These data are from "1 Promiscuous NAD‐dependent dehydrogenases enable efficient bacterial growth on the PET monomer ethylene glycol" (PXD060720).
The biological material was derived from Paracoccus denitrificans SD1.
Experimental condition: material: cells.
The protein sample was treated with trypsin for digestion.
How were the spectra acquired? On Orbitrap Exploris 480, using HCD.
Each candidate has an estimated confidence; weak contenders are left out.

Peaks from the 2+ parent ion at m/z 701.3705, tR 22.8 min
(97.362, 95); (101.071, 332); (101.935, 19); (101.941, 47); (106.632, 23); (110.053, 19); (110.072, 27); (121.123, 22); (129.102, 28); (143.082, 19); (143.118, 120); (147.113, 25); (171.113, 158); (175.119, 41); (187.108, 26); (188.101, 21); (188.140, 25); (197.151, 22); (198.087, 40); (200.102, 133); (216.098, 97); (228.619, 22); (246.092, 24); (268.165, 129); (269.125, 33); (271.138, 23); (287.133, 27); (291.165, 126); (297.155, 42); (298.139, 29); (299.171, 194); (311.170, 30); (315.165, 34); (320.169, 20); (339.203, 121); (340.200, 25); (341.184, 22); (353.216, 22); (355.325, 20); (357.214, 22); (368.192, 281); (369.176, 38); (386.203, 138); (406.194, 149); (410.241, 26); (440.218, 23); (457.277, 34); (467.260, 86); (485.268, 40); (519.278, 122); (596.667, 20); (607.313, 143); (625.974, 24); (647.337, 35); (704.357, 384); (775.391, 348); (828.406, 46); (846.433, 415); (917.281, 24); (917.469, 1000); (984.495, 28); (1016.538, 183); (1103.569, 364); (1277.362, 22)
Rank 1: VAQSVAAAGQIN(deam)GSK
Probability: 99%
Alternatives: nothing close
Modifications: deamidation on N12 | Calculated mass: 1400.7260 Da | Mass error: +0.3 ppm | Cleavages seen: 12 of 14 | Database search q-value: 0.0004 | Protein match: Phosphate acyltransferase (plsX, A1B363) | Observed mass: 1400.726 Da | Order not fixed by the main ion series: V1-A2, G13-S14
Fragment assignments: imm. Q 101.071, y1-H2O+ 129.102, int(AA) 143.082, a2+ 143.118, y1+ 147.113, b2+ 171.113, int(SV) 187.108, int(QS-CO) 188.101, int(QS-H2O) 198.087, int(AQ) 200.102, int(QS) 216.098, int(AQS-H2O) 269.125, int(AAAG) 271.138, int(AQS) 287.133, y3+ 291.165, int(QSV-H2O) 297.155, b3+ 299.171, int(QSV) 315.165, b4-H2O+ 368.192, b4-NH3+ 369.176, b4+ 386.203, y4+ 406.194, a5+ 457.277, b5-H2O+ 467.260, b5+ 485.268, y5+ 519.278, y13-H2O++ 607.313, y6+ 647.337, y7+ 704.357, y8+ 775.391, y9+ 846.433, y10+ 917.469, y11+ 1016.538, y12+ 1103.569